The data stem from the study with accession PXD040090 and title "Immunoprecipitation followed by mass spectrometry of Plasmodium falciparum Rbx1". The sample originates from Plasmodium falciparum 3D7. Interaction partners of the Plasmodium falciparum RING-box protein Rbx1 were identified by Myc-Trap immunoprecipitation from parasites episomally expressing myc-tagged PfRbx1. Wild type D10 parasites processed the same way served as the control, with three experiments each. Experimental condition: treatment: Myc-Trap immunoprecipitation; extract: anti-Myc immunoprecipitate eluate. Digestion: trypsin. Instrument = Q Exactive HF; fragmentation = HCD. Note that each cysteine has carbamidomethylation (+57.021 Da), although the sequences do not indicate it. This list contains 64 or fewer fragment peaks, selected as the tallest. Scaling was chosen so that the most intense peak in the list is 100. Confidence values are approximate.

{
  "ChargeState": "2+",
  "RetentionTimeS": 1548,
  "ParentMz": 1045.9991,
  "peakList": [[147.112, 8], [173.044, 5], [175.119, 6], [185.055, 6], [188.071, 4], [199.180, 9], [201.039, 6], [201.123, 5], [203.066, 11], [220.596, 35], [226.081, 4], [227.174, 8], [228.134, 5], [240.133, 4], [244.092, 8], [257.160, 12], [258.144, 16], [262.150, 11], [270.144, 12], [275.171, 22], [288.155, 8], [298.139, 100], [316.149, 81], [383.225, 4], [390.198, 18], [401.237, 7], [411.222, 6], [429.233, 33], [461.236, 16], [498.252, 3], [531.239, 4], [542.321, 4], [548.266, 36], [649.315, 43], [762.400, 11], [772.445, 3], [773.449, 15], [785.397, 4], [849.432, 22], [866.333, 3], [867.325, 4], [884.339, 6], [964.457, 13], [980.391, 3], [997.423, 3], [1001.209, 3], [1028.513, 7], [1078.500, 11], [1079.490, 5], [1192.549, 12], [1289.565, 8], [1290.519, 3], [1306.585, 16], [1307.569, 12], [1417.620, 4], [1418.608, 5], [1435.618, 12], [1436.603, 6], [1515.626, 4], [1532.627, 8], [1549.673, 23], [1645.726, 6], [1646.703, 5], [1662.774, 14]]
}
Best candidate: DSLILNENNNDSLTSADQK (very high, 99%)
Monoisotopic mass: 2089.9764 Da
Share of listed intensity explained: 79%
Bond coverage: 17 of 18
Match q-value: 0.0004
Protein: Parasitophorous vacuolar protein 1 (PF3D7_1129100, Q8II72)
Protein positions: 205-223
Organism: Plasmodium falciparum
Order not fixed by the main ion series: D1-S2
Marked peaks: y1+ = 147.112; y2+ = 275.171; y3+ = 390.198; y4+ = 461.236; y5+ = 548.266; y6+ = 649.315; y7+ = 762.400; y8+ = 849.432; y9+ = 964.457; y10+ = 1078.500; y11+ = 1192.549; y12+ = 1306.585; y13+ = 1435.618; y14+ = 1549.673; y15+ = 1662.774; b2+ = 203.066; b3+ = 316.149; b4+ = 429.233; b5+ = 542.321; b7+ = 785.397; y2-H2O+ = 257.160; y2-NH3+ = 258.144; y5-NH3+ = 531.239; y12-NH3+ = 1289.565; y13-H2O+ = 1417.620; y13-NH3+ = 1418.608; y14-NH3+ = 1532.627; y15-NH3+ = 1645.726; b2-H2O+ = 185.055; b3-H2O+ = 298.139; b4-H2O+ = 411.222; a3+ = 288.155; a4+ = 401.237; internal LI-CO = 199.180; internal SL = 201.123; internal NE-H2O = 226.081; internal LI = 227.174; internal LN = 228.134; internal NE = 244.092